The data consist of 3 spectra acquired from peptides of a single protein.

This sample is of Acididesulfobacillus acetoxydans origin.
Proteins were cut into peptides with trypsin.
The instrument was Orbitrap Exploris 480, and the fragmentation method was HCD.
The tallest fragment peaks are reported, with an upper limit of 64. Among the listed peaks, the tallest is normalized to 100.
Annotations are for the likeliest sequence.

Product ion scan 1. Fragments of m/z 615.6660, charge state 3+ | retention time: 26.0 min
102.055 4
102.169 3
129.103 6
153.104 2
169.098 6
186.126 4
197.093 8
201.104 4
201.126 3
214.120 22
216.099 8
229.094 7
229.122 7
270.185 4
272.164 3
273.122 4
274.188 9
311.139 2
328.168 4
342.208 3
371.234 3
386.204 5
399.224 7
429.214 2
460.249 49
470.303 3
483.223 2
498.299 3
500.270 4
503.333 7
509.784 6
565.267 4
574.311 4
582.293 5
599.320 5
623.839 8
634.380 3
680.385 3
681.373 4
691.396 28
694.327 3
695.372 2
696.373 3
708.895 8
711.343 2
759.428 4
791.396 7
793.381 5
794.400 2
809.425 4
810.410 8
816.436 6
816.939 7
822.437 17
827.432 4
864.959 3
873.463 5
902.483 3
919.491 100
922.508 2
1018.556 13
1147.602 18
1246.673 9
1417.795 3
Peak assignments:
- 503.333: y4
- 634.380: y5
- 691.396: y6
- 822.437: y7
- 919.491: y8
- 460.249: y8^2
- 1018.556: y9
- 509.784: y9^2
- 1147.602: y10
- 574.311: y10^2
- 1246.673: y11
- 623.839: y11^2
- 680.385: y12^2
- 708.895: y13^2
- 816.436: y15^2
- 873.463: y16^2
- 214.120: b2
- 328.168: b3
- 429.214: b4
- 599.320: b6
- 827.432: b8
- 129.103: y1-H2O
- 197.093: b2-NH3
- 311.139: b3-NH3
- 582.293: b6-NH3
- 809.425: b8-H2O
- 810.410: b8-NH3
- 186.126: a2
- 201.126: internal-SL
- 216.099: internal-NT
- 229.094: internal-NN
- 270.185: internal-GLV
- 272.164: internal-TGL
- 273.122: internal-NTG
- 371.234: internal-TGLV
- 386.204: internal-NTGL
- 399.224: internal-GLVE
- 102.055: immonium E
- 816.939: y15^2 13C
Possible sequences: {"VNNTGLVEVPMGMSLRK": "99%"}

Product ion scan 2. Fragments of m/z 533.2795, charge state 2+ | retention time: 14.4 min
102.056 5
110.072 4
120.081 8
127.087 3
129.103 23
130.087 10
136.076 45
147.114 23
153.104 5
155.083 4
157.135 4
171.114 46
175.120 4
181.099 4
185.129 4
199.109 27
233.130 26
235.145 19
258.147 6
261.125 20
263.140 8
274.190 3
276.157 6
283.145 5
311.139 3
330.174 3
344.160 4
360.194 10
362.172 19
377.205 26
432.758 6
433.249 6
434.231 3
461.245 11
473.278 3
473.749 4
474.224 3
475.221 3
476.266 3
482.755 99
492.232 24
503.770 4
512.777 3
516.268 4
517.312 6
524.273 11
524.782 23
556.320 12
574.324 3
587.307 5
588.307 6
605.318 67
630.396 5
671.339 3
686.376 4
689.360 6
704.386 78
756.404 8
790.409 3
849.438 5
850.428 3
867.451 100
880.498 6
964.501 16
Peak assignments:
- 147.114: y1
- 276.157: y2
- 377.205: y3
- 492.232: y4
- 605.318: y5
- 704.386: y6
- 867.451: y7
- 434.231: y7^2
- 964.501: y8
- 482.755: y8^2
- 199.109: b2
- 362.172: b3
- 461.245: b4
- 574.324: b5
- 689.360: b6
- 790.409: b7
- 129.103: y1-H2O
- 130.087: y1-NH3
- 258.147: y2-H2O
- 474.224: y4-H2O
- 587.307: y5-H2O
- 686.376: y6-H2O
- 849.438: y7-H2O
- 850.428: y7-NH3
- 473.749: y8-H2O^2
- 181.099: b2-H2O
- 344.160: b3-H2O
- 556.320: b5-H2O
- 671.339: b6-H2O
- 171.114: a2
- 433.249: a4
- 524.273: prec-H2O^2
- 233.130: internal-PY-CO
- 235.145: internal-YV-CO
- 261.125: internal-PY
- 263.140: internal-YV
- 360.194: internal-PYV
- 473.278: internal-PYVI
- 588.307: internal-PYVID
- 102.056: immonium E
- 136.076: immonium Y
Possible sequences: {"TPYVIDTEK": "99%"}

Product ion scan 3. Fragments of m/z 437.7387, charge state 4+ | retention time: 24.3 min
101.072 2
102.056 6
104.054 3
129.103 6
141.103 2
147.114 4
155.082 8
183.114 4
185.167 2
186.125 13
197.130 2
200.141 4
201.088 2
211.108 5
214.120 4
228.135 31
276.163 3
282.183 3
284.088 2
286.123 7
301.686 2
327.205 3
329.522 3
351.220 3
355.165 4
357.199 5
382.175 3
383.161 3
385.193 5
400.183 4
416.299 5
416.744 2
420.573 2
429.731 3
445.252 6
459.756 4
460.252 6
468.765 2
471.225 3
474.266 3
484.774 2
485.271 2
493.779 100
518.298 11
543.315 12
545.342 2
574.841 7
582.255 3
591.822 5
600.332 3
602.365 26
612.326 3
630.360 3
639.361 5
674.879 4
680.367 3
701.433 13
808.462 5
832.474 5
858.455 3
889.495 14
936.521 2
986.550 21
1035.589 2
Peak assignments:
- 147.114: y1
- 276.163: y4^2
- 680.367: y5
- 808.462: y6
- 936.521: y7
- 468.765: y7^2
- 1035.589: y8
- 518.298: y8^2
- 574.841: y9^2
- 639.361: y10^2
- 674.879: y11^2
- 400.183: b4
- 471.225: b5
- 129.103: y1-H2O
- 459.756: y7-H2O^2
- 460.252: y7-NH3^2
- 630.360: y10-H2O^2
- 284.088: b3-NH3
- 382.175: b4-H2O
- 383.161: b4-NH3
- 582.255: b6-H2O
- 101.072: a1
- 102.056: immonium E
Possible sequences: {"QGDVAEIVQKEFKEK": "99%"}
Likely interfering peptide: INVPGMVGELRK, charge 3, m/z 438.25; its peaks: b2 228.135, b3 327.205, y3 416.299, y4 545.342, y5 602.365, y6 701.433, y7 832.474, y8 889.495, y9 986.550

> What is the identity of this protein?
NADH:ubiquinone reductase (H+-translocating) (DEACI_0615, A0A8S0WF70).

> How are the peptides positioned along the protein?
QGDVAEIVQKEFKEK (129-143), VNNTGLVEVPMGMSLRK (417-433), TPYVIDTEK (627-635).

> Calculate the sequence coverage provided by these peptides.
Residue count: 41 covered of 654 total (6%).